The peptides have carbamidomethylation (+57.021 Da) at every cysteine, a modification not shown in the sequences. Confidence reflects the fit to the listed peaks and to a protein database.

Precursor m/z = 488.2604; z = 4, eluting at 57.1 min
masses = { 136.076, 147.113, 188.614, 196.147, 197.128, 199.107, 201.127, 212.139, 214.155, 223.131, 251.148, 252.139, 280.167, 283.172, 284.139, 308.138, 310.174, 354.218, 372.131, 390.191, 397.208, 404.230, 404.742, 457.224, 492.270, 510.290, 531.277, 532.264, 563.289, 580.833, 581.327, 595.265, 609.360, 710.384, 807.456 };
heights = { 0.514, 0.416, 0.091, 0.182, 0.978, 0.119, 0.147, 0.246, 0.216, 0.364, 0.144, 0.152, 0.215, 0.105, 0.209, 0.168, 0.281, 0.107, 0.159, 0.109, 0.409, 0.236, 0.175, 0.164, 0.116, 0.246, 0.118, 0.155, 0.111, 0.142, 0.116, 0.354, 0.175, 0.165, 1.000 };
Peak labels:
- imm(Y), 136.076
- y1, 147.113
- y3++, 199.107
- a2, 214.155
- int HI, 251.148
- y2, 310.174
- int SM[Oxidation]H, 372.131
- b7-H2O++, 390.191
- y3, 397.208
- y7++, 404.230
- y13+++, 492.270
- y4, 510.290
- b10-H2O++, 563.289
- b5-H2O, 595.265
- y5, 609.360
- y7, 807.456
Best candidate: QLSM[Oxidation]HIAAM[Oxidation]KPTVLSYK (weak, 45%) / QISM[Oxidation]HIAAM[Oxidation]KPTVLSYK (weak, 45%)
The sequence fits with Ile and with Leu.

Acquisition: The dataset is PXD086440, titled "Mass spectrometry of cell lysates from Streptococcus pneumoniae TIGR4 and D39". Species listed for the study: Streptococcus pneumoniae TIGR4 and Streptococcus pneumoniae D39. Conditions of this sample: strain: TIGR4; genotype: wild type; material: cell lysate; extract: size-exclusion fractions 4-5, >10 kDa, SDS-PAGE band. Proteins were subjected to digestion with trypsin. Note that the instrument was Q Exactive HF.